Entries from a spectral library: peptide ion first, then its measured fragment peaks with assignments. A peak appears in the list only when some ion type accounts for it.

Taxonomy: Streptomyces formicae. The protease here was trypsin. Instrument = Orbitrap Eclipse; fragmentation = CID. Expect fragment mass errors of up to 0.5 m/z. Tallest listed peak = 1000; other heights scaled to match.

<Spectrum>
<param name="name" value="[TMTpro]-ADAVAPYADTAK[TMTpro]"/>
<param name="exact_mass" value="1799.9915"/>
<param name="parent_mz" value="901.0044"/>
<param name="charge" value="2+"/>
<x>451.3 491.3 562.4 623.5 661.4 732.4 733.3 738.5 809.5 891.9 992.6 1063.6 1069.6 1070.7 1140.6 1178.6 1239.7 1310.7 1311.6 1350.7 1351.7 1425.8</x>
<I>581 305 119 285 405 592 75 90 68 176 69 74 820 78 431 252 89 609 78 1000 184 89</I>
<annotation>"y1+" "b2+" "b3+" "y3+" "b4+" "b5+" "b5+ iso1" "y4+" "y5+" "prec-H2O++" "b7+" "b8+" "y7+" "y7+ iso1" "y8+" "b9+" "y9+" "y10+" "y10+ iso1" "b11+" "b11+ iso1" "y11+"</annotation>
</Spectrum>
Chance of being right: 99%

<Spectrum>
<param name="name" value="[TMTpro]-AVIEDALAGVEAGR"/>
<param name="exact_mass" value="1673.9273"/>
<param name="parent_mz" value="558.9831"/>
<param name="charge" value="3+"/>
<x>232.1 303.2 432.2 433.1 452.3 499.8 508.8 531.4 532.3 544.3 572.8 588.3 589.3 622.4 659.4 660.3 687.0 722.5 751.0 772.5 773.4 903.6 904.5</x>
<I>50 78 212 34 273 21 581 172 27 1000 183 743 141 336 245 57 127 169 36 29 14 67 26</I>
<annotation>"y2+" "y3+" "y4+" "y4+ iso1" "b6++" "b7-H2O++" "b7++" "y5+" "y5+ iso1" "y11++ or b8++" "b9++" "y6+" "y6+ iso1" "b10++" "y7+" "y7+ iso1" "b11++" "b12++" "b13++" "y8+" "y8+ iso1" "b6+" "b6+ iso1"</annotation>
</Spectrum>
Chance of being right: 99%

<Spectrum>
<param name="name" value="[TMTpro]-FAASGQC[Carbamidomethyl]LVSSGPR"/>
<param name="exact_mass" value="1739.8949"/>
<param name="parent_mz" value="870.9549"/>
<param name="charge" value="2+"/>
<x>424.3 452.3 503.3 523.3 594.4 602.3 681.4 715.3 738.5 838.4 861.9 1003.5 1026.5 1060.5 1139.6 1147.6 1148.5 1218.6 1219.6 1238.6 1239.7 1289.7 1290.6 1325.6 1394.7 1469.7 1566.8</x>
<I>147 418 203 318 341 122 214 49 75 54 325 79 77 312 178 624 134 587 122 469 42 1000 174 40 93 76 54</I>
<annotation>"a1+" "b1+" "y5+" "b2+" "b3+" "y6+" "b4+" "y7+" "b5+" "a6+" "prec-H2O++" "y9+" "b7+" "y10+" "b8+" "y11+" "y11+ iso1" "y12+" "y12+ iso1" "b9+" "b9+ iso1" "y13+" "y13+ iso1" "b10+" "b11-H2O+" "b12+" "b13+"</annotation>
</Spectrum>
Chance of being right: 99%

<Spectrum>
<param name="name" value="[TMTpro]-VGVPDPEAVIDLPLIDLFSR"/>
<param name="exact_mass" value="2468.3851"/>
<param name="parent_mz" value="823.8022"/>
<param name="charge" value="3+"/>
<x>409.2 499.7 535.3 560.4 561.2 584.8 637.2 641.9 698.9 736.4 750.4 755.4 772.5 773.6 917.1 960.6 961.6 998.6 999.5 1031.5 1069.6 1070.6 1073.6 1104.6 1168.7 1169.7 1188.7 1189.7 1301.8 1302.7 1396.8 1397.7 1509.9</x>
<I>56 99 508 311 109 812 104 401 303 36 65 238 178 44 71 1000 772 51 41 92 128 77 97 48 98 54 354 327 165 160 59 40 51</I>
<annotation>"y3+" "b7++" "b8++" "b3+" "b3+ iso1" "b9++" "y5+" "b10++" "b11++" "y13++" "y6+" "b12++" "b5+" "b5+ iso1" "b15++" "y8+" "y8+ iso1" "b7+" "b7+ iso1" "b17++" "b8+" "b8+ iso1" "y9+" "b18++" "b9+" "b9+ iso1" "y10+" "y10+ iso1" "y11+" "y11+ iso1" "b11+" "b11+ iso1" "b12+"</annotation>
</Spectrum>
Chance of being right: 99%